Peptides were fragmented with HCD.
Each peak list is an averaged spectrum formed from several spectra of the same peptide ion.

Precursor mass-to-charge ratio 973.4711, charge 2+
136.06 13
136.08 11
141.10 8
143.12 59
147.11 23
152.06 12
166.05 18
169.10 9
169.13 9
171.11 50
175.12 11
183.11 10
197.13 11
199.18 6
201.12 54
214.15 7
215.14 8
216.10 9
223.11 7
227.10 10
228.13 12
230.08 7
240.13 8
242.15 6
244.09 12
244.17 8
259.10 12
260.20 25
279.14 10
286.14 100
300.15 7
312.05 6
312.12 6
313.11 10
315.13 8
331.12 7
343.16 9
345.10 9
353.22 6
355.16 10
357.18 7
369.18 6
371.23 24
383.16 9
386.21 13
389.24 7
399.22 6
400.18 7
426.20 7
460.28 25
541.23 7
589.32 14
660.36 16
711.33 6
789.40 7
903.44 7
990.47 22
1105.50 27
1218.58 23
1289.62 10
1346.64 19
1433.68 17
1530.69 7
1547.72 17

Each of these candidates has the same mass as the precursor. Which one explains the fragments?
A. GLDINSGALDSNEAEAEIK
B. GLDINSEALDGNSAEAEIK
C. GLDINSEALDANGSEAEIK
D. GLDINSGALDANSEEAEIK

A
The b and y ions that match come to 18 for A, 12 for B, 11 for C and 15 for D.

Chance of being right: 0.99
What each peak is: 143.12 is a_2 | 147.11 is y_1 | 171.11 is b_2 | 216.10 is internal SGA | 228.13 is internal IN | 242.15 is internal GAL | 244.09 is internal NE | 259.10 is internal NSG | 260.20 is y_2 | 286.14 is b_3 | 300.15 is internal ALD | 313.11 is internal SNE-H2O | 315.13 is internal NEA | 331.12 is internal SNE | 343.16 is internal DIN | 357.18 is internal GALD | 371.23 is y_3-H2O | 389.24 is y_3 | 399.22 is b_4 | 460.28 is y_4 | 589.32 is y_5 | 660.36 is y_6 | 711.33 is b_8-NH3 | 789.40 is y_7 | 903.44 is y_8 | 990.47 is y_9 | 1105.50 is y_10 | 1218.58 is y_11 | 1289.62 is y_12 | 1346.64 is y_13 | 1433.68 is y_14 | 1530.69 is y_15-NH3 | 1547.72 is y_15